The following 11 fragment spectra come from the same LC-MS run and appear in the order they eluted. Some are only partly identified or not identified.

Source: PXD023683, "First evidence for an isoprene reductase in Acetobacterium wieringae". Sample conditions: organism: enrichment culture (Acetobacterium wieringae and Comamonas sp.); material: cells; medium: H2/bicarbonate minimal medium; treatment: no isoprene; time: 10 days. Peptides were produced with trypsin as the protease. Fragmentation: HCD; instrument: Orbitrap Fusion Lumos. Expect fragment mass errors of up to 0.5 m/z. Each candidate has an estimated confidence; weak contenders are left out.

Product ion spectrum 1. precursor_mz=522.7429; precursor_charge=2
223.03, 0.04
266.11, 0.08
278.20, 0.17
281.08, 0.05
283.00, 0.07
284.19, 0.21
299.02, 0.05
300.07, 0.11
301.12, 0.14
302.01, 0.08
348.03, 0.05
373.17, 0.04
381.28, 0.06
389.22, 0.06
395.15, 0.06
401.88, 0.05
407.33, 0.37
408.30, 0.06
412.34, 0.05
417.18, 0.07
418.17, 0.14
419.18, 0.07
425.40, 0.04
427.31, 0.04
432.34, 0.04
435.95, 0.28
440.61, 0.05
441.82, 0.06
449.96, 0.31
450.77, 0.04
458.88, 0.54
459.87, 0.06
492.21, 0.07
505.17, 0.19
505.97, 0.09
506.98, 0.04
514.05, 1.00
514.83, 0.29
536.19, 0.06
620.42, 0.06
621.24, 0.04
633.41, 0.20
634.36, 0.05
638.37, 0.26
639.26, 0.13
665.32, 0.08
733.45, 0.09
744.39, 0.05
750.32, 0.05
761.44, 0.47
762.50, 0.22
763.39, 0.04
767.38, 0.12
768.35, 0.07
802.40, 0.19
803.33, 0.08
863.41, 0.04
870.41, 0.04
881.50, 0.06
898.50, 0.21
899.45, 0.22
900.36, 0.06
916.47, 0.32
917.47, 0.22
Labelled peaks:
278.20: y2+
389.22: y3-H2O+
407.33: y3+
408.30: y3+ M+1
449.96: b7++ or y7-H2O++
458.88: y7++
492.21: b4-NH3+
514.05: precursor-H2O++
620.42: b5-H2O+
638.37: b5+
639.26: b5+ M+1
665.32: y5+
750.32: b6-NH3+
767.38: b6+
768.35: b6+ M+1
802.40: y6+
803.33: y6+ M+1
870.41: a7+
881.50: b7-NH3+
898.50: b7+
899.45: y7-NH3+
900.36: y7-NH3+ M+1
916.47: y7+
917.47: y7+ M+1
Best hit: KNHEEEMK (prob. 98%)

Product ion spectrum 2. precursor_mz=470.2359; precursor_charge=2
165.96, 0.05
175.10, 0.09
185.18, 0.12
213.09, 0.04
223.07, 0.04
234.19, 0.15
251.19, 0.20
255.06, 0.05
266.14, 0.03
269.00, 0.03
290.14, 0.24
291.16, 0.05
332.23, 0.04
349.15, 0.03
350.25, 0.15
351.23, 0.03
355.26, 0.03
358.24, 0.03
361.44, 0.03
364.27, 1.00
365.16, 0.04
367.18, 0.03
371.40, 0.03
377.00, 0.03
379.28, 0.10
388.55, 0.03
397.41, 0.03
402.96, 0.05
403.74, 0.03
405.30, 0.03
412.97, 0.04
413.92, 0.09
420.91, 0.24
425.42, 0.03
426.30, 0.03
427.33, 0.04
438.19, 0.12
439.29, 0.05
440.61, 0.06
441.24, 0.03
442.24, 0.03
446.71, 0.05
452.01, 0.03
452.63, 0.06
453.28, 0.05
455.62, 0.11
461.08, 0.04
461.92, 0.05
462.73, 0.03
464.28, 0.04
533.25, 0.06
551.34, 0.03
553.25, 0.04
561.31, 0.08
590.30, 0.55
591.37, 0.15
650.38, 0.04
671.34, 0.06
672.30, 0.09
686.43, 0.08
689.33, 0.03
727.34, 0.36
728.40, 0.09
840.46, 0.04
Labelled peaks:
175.10: y1+
185.18: a2+
213.09: b2+
290.14: y2+
332.23: b3-H2O+
350.25: b3+
351.23: b3+ M+1
364.27: y6++
379.28: a4+
405.30: y3+
420.91: y7++
533.25: y4+
590.30: y5+
591.37: y5+ M+1
650.38: b6+
727.34: y6+
728.40: y6+ M+1
840.46: y7+
Best hit: VLHGQDDR (prob. 98%)

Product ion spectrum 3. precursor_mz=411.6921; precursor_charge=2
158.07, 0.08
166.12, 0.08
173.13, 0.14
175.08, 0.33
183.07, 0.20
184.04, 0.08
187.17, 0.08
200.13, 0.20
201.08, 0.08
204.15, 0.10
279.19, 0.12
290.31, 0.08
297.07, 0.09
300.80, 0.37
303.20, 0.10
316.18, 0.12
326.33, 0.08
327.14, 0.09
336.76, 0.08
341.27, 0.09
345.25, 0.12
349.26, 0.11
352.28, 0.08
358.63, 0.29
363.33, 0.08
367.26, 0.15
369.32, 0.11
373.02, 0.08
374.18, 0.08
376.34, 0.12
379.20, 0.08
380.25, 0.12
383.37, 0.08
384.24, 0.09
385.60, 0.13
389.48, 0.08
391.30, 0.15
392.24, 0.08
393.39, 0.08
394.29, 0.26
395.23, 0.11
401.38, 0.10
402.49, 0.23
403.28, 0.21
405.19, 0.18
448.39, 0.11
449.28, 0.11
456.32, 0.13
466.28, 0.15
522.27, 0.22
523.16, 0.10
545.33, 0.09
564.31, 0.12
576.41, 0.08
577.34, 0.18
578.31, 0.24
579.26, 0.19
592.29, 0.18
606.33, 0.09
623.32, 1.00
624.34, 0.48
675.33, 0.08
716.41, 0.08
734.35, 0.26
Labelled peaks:
158.07: y1-NH3+
175.08: y1+
183.07: b2-NH3+
200.13: b2+
290.31: y2+
374.18: y3-NH3+
376.34: y6++
391.30: y3+
522.27: y4+
523.16: y4+ M+1
623.32: y5+
624.34: y5+ M+1
734.35: y6-NH3+
Best hit: AQTMTDR (prob. 95%)

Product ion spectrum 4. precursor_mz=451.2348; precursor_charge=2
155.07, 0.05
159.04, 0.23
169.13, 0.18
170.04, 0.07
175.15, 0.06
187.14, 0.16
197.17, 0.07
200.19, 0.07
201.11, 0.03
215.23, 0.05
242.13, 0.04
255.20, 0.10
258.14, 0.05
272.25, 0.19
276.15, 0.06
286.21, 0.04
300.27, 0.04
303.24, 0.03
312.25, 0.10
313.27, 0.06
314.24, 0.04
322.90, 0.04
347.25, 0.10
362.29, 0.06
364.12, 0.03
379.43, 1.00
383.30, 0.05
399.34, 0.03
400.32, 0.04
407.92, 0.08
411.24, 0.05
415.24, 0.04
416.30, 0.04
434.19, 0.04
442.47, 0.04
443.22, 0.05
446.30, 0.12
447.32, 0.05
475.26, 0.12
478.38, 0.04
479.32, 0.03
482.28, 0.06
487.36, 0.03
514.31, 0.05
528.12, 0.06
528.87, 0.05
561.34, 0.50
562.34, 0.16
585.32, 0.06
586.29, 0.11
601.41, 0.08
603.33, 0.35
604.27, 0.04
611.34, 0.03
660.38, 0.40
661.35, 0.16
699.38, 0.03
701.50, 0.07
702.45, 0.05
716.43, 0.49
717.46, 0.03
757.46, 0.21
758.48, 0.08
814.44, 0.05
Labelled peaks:
242.13: b3+
272.25: y5-H2O++
276.15: y2+
347.25: y3+
379.43: y7++
407.92: y8++
446.30: y4+
447.32: y4+ M+1
561.34: y5+
562.34: y5+ M+1
660.38: y6+
661.35: y6+ M+1
757.46: y7+
758.48: y7+ M+1
814.44: y8+
Best hit: SGPVDVAEK (prob. 98%)

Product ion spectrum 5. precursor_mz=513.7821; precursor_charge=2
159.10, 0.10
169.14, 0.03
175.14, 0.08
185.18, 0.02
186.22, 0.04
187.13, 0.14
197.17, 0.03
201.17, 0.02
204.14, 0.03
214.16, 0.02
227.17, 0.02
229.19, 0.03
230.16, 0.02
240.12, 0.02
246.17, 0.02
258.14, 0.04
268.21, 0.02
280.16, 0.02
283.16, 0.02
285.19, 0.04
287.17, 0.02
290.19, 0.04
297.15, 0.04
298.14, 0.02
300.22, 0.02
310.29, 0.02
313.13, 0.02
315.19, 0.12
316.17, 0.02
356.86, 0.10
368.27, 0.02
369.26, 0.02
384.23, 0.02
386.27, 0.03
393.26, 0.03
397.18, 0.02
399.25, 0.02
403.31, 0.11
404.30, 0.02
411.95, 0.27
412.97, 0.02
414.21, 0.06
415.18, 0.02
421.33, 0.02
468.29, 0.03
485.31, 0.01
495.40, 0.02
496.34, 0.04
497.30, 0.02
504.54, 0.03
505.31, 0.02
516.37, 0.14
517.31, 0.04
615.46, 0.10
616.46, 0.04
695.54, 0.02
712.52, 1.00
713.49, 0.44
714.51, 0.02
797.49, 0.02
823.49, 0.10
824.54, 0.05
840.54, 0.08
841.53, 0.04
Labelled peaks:
159.10: a2+
169.14: b2-H2O+
175.14: y1+
187.13: b2+
290.19: y2+
297.15: b3-H2O+
315.19: b3+
356.86: y6++
384.23: a4+
386.27: y3-NH3+
403.31: y3+
404.30: y3+ M+1
411.95: y7-H2O++
516.37: y4+
517.31: y4+ M+1
615.46: y5+
616.46: y5+ M+1
695.54: y6-NH3+
712.52: y6+
713.49: y6+ M+1
823.49: y7-NH3+
840.54: y7+
841.53: y7+ M+1
Best hit: GEQPVIIDR (prob. 99%)

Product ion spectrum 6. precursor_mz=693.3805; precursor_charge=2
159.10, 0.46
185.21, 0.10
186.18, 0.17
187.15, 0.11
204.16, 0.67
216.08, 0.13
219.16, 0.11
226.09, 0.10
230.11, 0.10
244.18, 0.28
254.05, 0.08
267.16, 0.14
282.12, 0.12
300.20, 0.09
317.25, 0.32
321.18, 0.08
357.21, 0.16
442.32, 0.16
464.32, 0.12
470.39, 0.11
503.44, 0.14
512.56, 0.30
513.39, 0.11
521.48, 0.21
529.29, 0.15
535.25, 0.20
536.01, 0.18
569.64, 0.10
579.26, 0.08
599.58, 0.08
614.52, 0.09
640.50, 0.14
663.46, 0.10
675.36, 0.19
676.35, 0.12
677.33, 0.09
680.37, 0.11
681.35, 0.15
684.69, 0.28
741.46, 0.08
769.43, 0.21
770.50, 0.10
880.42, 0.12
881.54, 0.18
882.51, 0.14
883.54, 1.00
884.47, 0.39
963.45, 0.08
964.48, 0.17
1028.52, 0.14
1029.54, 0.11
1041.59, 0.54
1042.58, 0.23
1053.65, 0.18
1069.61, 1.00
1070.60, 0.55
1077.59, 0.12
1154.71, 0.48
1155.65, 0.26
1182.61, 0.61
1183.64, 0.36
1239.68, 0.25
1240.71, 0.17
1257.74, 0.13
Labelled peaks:
159.10: imm. W
186.18: y2-H2O+
204.16: y2+
300.20: y3-NH3+
317.25: y3+
503.44: y4+
640.50: b5+
684.69: precursor-H2O++
741.46: a6+
769.43: b6+
770.50: b6+ M+1
883.54: b7+
884.47: b7+ M+1
1069.61: b8+
1070.60: b8+ M+1
1182.61: b9+
1183.64: b9+ M+1
1239.68: b10+
1240.71: b10+ M+1
Best hit: IRLEQENWIGK (prob. 90%)

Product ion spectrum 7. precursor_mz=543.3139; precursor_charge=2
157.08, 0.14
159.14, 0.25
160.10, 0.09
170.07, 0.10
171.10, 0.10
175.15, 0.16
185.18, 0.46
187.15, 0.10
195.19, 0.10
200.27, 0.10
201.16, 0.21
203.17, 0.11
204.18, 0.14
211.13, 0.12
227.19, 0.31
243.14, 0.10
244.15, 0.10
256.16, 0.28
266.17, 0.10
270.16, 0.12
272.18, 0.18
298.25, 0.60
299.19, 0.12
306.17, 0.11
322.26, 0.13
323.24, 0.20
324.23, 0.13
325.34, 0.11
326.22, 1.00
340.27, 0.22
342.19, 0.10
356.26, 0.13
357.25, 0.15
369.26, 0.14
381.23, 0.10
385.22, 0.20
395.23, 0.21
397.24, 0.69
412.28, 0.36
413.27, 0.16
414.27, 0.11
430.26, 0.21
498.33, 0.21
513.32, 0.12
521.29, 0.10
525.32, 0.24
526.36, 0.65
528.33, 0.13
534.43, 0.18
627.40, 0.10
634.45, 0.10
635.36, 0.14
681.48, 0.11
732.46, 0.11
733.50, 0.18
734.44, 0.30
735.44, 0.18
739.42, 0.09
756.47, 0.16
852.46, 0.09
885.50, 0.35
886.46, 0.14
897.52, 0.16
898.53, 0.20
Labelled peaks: no ion series assigned
Best hit: unidentified

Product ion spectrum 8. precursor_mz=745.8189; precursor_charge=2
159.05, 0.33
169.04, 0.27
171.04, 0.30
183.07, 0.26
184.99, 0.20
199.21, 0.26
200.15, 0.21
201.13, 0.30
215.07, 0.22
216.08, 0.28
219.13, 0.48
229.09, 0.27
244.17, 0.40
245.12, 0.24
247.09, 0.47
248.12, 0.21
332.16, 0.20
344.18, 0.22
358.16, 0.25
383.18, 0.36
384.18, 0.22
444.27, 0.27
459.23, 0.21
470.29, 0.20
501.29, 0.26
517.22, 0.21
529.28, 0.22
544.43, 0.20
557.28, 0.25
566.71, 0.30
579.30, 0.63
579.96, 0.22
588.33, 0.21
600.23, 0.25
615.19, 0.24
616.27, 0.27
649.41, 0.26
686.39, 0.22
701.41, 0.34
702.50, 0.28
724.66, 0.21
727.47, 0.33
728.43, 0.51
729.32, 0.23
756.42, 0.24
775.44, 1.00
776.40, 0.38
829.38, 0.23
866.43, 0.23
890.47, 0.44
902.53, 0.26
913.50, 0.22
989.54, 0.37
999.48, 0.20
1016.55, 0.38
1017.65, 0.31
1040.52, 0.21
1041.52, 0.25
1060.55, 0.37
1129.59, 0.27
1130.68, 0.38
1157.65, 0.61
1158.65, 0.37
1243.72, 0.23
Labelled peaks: no ion series assigned
Best hit: unidentified

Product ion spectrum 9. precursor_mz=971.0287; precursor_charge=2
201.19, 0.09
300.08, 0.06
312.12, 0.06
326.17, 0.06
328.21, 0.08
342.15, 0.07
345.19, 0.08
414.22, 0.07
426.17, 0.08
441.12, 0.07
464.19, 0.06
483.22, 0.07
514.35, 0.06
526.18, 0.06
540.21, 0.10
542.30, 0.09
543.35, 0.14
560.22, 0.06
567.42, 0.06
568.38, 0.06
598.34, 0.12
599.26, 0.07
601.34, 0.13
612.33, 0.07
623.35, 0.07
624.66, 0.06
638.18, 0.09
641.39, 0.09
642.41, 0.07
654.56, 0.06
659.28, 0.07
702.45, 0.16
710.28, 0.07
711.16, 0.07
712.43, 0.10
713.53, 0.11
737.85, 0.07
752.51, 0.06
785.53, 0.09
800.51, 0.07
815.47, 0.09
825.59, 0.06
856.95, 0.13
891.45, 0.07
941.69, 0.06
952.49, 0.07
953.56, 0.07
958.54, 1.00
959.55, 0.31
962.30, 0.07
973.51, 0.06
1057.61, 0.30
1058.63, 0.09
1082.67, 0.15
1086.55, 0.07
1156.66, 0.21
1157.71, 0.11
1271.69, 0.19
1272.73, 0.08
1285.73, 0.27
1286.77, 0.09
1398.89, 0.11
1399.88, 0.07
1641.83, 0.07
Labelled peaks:
201.19: b2+
342.15: y3-H2O+
414.22: b4+
543.35: b5+
712.43: y7-H2O+
713.53: y7-NH3+
785.53: b7+
958.54: y9+
959.55: y9+ M+1
962.30: precursor-H2O++
1057.61: y10+
1058.63: y10+ M+1
1156.66: y11+
1157.71: y11+ M+1
1285.73: y12+
1286.77: y12+ M+1
1398.89: y13+
1399.88: y13+ M+1
1641.83: y15+
Best hit: TVVNELEVVPMVSALGQR (prob. 90%)

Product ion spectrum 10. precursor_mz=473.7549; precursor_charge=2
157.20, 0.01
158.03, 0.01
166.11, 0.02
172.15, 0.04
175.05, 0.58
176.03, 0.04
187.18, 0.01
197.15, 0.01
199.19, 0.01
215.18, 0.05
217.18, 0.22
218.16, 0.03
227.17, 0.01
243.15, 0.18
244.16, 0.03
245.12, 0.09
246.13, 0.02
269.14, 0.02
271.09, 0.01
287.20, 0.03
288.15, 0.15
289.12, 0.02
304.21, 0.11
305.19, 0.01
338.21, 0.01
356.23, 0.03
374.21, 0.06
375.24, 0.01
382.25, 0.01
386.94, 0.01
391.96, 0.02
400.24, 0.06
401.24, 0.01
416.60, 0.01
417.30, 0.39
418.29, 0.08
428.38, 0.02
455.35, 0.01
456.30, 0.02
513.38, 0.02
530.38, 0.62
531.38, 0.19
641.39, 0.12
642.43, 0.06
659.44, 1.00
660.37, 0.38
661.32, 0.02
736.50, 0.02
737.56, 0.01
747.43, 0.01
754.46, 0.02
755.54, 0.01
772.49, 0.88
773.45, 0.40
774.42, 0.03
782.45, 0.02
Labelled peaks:
175.05: y1+
288.15: y2+
304.21: b3+
417.30: y3+
418.29: y3+ M+1
530.38: y4+
531.38: y4+ M+1
641.39: b6-H2O+
642.43: b6-H2O+ M+1
659.44: b6+
660.37: b6+ M+1
772.49: b7+
773.45: b7+ M+1
Best hit: DGMLIEIR (prob. 35%); alternatively SSNQLLER (prob. 20%); alternatively DGMLIIER (prob. 10%); alternatively RMKNQNR (prob. 10%)

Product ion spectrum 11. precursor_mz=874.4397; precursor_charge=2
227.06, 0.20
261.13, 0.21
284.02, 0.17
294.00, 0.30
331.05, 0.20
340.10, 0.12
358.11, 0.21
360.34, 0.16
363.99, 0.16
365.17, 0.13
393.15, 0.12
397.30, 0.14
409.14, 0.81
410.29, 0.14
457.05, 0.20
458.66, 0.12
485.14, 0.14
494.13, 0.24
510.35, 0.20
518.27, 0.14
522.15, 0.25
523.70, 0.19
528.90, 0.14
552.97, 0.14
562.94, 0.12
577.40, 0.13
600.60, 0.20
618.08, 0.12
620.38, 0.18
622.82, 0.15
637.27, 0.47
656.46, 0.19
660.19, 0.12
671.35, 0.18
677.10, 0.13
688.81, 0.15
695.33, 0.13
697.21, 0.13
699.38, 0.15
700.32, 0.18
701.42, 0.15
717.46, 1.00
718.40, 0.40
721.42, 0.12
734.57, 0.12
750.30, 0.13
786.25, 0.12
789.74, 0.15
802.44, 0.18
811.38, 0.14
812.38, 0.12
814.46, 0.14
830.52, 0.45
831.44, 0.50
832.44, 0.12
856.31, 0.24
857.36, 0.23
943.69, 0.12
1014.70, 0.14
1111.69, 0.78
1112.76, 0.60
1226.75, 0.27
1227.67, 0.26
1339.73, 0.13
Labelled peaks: no ion series assigned
Best hit: none found